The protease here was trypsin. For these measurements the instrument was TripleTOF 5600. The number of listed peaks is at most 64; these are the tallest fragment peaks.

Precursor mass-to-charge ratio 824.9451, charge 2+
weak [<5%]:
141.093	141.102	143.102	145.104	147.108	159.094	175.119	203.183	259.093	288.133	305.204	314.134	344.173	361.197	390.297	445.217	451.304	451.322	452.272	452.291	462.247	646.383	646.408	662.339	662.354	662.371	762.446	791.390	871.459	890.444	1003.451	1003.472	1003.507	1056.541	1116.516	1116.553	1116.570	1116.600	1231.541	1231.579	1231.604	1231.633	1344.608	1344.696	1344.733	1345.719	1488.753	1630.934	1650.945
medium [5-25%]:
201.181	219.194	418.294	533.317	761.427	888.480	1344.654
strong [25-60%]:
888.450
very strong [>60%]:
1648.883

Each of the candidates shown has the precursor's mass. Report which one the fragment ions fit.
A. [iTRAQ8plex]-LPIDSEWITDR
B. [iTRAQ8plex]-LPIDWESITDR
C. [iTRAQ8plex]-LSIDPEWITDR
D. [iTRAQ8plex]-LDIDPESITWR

D fits best.

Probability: 0.99
Fragment ions: 159.094: Imm-W; 175.119: y_1; 314.134: int(PES); 344.173: y_2-NH3; 361.197: y_2; 390.297: a_1; 418.294: b_1; 445.217: y_3-NH3; 462.247: y_3; 533.317: b_2; 646.408: b_3; 662.354: y_5; 761.427: b_4; 791.390: y_6; 888.450: y_7; 1003.472: y_8; 1056.541: b_7-H2O; 1116.570: y_9; 1231.604: y_10; 1648.883: parent